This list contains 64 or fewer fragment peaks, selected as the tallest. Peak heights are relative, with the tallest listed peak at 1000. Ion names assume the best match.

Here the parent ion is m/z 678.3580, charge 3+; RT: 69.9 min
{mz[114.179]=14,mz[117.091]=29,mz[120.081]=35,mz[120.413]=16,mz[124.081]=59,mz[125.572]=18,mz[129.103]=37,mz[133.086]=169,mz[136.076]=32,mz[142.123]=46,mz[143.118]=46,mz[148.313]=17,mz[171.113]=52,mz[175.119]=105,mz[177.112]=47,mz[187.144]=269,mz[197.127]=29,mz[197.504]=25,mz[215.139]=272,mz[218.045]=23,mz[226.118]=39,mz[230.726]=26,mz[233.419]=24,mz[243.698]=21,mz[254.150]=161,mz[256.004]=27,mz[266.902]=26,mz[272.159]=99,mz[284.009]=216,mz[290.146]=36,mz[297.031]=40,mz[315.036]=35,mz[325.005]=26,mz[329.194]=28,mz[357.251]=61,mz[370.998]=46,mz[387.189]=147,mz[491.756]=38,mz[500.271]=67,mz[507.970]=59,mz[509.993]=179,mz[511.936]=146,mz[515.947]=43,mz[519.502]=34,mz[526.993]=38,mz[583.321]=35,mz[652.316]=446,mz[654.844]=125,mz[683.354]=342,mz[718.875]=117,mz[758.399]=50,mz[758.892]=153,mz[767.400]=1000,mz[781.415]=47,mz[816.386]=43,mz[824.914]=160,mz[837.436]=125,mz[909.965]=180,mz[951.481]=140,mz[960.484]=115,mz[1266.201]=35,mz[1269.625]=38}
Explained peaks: 175.12 y1, 290.15 y2, 652.32 y5, 837.44 y7, 951.48 y8, 654.84 y11^2, 683.35 y12^2, 718.88 y13^2, 767.40 y14^2, 824.91 y15^2, 909.97 y17^2, 960.48 y18^2, 215.14 b2, 272.16 b3, 500.27 b5, 758.40 y14-H2O^2, 758.89 y14-NH3^2, 197.13 b2-H2O, 254.15 b3-H2O, 187.14 a2, 143.12 GL-CO internal, 171.11 GL internal, 226.12 PAG internal, 387.19 TGLD internal, 583.32 PAGPLF internal, 120.08 Imm-F
Best hit: ITGLDPAGPLFNGKPHQDR (confidence 99%)
Modifications: none
Monoisotopic mass: 2032.0490 Da
Error: +1.5 ppm
Bonds covered: 13 of 18
Organism: Homo sapiens
Residues the ladder does not order: P9-F11, G13-K14, P15-Q17

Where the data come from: Organism: Homo sapiens. Proteins were digested with trypsin. Precursors were fragmented using HCD.